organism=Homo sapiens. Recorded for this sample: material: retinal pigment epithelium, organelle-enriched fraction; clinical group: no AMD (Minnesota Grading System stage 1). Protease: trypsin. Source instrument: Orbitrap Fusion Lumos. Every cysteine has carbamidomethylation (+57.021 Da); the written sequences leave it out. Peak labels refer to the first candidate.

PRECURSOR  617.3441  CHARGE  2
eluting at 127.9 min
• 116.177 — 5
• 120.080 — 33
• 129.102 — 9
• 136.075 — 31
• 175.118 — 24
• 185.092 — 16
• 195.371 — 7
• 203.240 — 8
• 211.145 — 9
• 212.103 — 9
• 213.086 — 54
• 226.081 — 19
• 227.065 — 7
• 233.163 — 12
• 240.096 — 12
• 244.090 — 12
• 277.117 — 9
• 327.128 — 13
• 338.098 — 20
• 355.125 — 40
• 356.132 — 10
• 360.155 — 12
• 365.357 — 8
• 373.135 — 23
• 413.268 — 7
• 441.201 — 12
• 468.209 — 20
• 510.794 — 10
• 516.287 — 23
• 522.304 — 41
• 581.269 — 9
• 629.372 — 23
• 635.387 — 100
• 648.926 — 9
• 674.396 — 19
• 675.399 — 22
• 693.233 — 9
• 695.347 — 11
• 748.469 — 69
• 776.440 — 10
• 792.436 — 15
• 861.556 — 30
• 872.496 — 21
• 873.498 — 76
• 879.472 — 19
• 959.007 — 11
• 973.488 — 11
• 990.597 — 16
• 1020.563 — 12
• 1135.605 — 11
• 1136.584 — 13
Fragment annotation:
* 175.118 = y(1) +R
* 522.304 = y(4) +SFL
* 635.387 = y(5) +I
* 748.469 = y(6) +I
* 861.556 = y(7) +L
* 990.597 = y(8) +E
* 244.090 = b(2) +EN
* 373.135 = b(3) +E
* 226.081 = b(2)-18
* 227.065 = b(2)-17
* 355.125 = b(3)-18
* 468.209 = b(4)-18
* 120.080 = immonium F
Leading candidate: ENELIISFLR - confident
Theoretical neutral mass: 1232.6765 Da
Mass error: -2.3 ppm
Intensity explained: 42%
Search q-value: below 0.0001
Taxon: Homo sapiens
Precursor neutral mass: 1232.674 Da
Order not shown by the fragments: E1-N2, S7-L9